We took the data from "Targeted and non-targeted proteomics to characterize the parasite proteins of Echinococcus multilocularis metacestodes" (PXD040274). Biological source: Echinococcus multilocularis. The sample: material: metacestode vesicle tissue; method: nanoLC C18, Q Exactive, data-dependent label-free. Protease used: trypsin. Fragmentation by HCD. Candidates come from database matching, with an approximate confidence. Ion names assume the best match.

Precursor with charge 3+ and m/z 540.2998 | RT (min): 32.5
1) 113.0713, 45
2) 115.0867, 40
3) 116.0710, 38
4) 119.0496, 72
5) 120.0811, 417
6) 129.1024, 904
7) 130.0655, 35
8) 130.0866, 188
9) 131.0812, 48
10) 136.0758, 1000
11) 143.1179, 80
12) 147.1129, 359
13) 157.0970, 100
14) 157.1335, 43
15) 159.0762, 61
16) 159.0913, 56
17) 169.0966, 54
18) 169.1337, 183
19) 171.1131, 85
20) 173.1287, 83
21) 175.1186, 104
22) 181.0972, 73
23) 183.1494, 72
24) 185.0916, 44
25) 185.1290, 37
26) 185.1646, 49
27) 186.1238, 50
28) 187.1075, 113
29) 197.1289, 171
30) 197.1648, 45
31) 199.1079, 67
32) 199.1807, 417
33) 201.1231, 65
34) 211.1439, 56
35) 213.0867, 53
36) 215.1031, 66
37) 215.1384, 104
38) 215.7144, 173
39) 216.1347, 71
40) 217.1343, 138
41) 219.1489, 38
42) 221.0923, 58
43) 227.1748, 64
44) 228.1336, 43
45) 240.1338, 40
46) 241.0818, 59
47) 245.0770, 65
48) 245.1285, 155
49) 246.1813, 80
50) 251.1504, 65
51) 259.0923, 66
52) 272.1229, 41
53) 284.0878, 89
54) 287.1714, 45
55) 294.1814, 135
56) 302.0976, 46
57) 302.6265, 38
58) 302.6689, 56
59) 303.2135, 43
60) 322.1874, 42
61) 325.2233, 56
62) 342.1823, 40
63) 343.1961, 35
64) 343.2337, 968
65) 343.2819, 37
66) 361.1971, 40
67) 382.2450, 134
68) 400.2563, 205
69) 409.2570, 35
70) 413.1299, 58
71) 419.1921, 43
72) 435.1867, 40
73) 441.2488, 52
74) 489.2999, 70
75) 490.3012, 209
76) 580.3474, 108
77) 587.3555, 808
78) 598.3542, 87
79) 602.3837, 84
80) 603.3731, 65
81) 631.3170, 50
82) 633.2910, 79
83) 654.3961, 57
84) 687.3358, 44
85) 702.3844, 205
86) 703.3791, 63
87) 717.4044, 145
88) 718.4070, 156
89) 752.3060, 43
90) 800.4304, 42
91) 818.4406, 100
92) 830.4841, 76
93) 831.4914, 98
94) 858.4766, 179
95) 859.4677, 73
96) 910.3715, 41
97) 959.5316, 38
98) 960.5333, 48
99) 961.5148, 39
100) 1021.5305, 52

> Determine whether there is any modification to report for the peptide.
No reportable modification.

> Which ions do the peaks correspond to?
| m/z | ion |
|---|---|
| 147.1129 | y(1) +K |
| 246.1813 | y(2) +V |
| 343.2337 | y(3) +P |
| 490.3012 | y(4) +F |
| 587.3555 | y(5) +P |
| 294.1814 | y(5) 2+ |
| 702.3844 | y(6) +D |
| 858.4766 | y(8) +GV |
| 1021.5305 | y(9) +Y |
| 159.0762 | b(2) +AS |
| 287.1714 | b(3) +K |
| 400.2563 | b(4) +L |
| 598.3542 | b(6) +PT |
| 818.4406 | b(8) +YG |
| 129.1024 | y(1)-H2O |
| 130.0866 | y(1)-NH3 |
| 325.2233 | y(3)-H2O |
| 382.2450 | b(4)-H2O |
| 580.3474 | b(6)-H2O |
| 800.4304 | b(8)-H2O |
| 131.0812 | a(2) |
| 157.0970 | internal GV |
| 169.1337 | internal PV-CO |
| 171.1131 | internal PT-CO |
| 181.0972 | internal PT-H2O |
| 183.1494 | internal LP-CO |
| 185.0916 | internal DP-CO |
| 187.1075 | internal VD-CO |
| 197.1289 | internal PV |
| 199.1079 | internal PT |
| 211.1439 | internal LP |
| 213.0867 | internal DP |
| 215.1031 | internal VD |
| 216.1347 | internal SK |
| 217.1343 | internal PF-CO |
| 221.0923 | internal YG |
| 245.1285 | internal PF |
| 272.1229 | internal GVD |
| 342.1823 | internal PFP |
| 419.1921 | internal PTYG |
| 435.1867 | internal YGVD |
| 441.2488 | internal PFPV |
| 633.2910 | internal PTYGVD |
| 120.0811 | immonium F |
| 136.0758 | immonium Y |

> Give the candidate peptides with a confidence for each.
ASKLPTYGVDPFPVK - 99%